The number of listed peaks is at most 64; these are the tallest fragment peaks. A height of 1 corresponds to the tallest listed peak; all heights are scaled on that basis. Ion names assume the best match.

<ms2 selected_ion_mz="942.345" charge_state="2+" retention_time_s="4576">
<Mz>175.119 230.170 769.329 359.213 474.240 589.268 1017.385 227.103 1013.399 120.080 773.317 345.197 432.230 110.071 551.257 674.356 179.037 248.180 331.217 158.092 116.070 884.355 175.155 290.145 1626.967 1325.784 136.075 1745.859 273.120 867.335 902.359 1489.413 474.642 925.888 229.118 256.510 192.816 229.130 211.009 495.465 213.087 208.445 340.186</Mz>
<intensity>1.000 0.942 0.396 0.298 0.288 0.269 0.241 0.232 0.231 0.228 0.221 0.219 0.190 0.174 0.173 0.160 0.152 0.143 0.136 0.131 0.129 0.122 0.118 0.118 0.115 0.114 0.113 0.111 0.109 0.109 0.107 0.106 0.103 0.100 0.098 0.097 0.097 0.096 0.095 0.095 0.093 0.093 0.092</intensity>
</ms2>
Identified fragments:
120.080 imm. F
158.092 y1-NH3
175.119 y1
230.170 whole tag
273.120 y2-NH3
290.145 y2
331.217 a1
359.213 b1
474.240 b2
551.257 y4
589.268 b3
769.329 y6
773.317 b5-H3PO4
867.335 y7-NH3
884.355 y7
902.359 b6-H3PO4
1013.399 y8
1017.385 b7-H3PO4
Best candidate: (+229.16)-EDDS(+79.97)DEDMSNFDR, near certain
PTMs: a TMT 6/10/11-plex tag on the N-terminus and phosphorylation on S4 | Molecular formula: C68[13C]4H108N18[15N]O36PS | Calculated monoisotopic mass: 1882.6767 Da | Share of listed intensity explained: 62% | Bond coverage: 9 of 12 | Protein's organism: Homo sapiens | Specificity: one end was not made by the enzyme

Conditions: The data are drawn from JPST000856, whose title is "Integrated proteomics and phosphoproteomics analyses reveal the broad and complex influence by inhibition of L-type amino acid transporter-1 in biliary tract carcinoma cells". Sample origin: Homo sapiens. Sample details: strain: KKU-055; material: biliary tract cancer cells; extract: whole proteome. The protease here was trypsin. What were the spectra measured on? Q Exactive.